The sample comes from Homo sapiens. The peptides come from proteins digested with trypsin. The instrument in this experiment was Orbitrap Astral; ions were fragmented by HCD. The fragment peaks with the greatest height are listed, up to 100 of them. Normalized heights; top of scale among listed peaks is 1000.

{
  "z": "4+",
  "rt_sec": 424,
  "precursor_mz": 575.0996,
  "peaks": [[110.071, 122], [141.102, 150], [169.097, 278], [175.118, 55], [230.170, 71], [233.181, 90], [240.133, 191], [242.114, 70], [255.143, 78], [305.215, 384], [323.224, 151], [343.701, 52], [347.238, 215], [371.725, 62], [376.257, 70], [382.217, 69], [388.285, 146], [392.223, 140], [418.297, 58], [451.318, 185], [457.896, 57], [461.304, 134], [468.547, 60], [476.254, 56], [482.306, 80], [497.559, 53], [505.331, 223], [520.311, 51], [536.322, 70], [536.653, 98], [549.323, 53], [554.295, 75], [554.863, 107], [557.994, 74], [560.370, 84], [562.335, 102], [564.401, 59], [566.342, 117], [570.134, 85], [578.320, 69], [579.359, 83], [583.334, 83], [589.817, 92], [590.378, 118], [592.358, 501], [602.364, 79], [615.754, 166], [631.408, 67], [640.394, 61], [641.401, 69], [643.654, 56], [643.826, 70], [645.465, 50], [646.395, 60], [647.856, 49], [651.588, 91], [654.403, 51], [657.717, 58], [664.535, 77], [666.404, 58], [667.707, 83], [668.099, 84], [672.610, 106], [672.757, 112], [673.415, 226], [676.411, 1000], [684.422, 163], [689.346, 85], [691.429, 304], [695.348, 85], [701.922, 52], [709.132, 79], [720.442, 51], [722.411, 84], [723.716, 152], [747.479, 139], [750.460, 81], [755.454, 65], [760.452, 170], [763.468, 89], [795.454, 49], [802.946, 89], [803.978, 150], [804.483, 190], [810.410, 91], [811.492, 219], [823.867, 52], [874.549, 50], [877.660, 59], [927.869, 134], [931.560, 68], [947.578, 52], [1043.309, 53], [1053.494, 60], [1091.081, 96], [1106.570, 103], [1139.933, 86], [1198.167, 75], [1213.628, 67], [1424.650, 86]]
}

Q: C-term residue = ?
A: Arginine, written R.

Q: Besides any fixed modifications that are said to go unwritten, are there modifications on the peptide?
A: Yes. The peptide carries the following: a TMTpro tag on the N-terminus and a TMTpro tag on K11.

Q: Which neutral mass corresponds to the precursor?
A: 2296.369 Da; that is (m/z − 1.00728) times 4.

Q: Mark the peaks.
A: 175.118 y_1, 482.306 y_4, 579.359 y_5, 676.411 y_6, 554.863 y_7^2, 590.378 y_8^2, 684.422 y_10^2, 755.454 y_12^2, 803.978 y_13^2, 536.322 y_13^3, 505.331 b_2, 592.358 b_3, 691.429 b_4, 811.492 b_11^2, 255.143 y_2-17, 562.335 y_5-17, 673.415 b_4-18, 240.133 internal-PAA, 305.215 whole tag, 536.653 y_13^3 13C, 804.483 y_13^2 13C

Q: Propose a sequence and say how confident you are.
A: [TMTpro]-SLSVPAASTAK[TMTpro]PPPLPR
Match confidence: 0.99

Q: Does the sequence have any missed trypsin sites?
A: None present.

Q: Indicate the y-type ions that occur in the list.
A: y1, y4, y5, y6, y7, y8, y10, y12 and y13.

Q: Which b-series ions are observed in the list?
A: b2, b3, b4 and b11.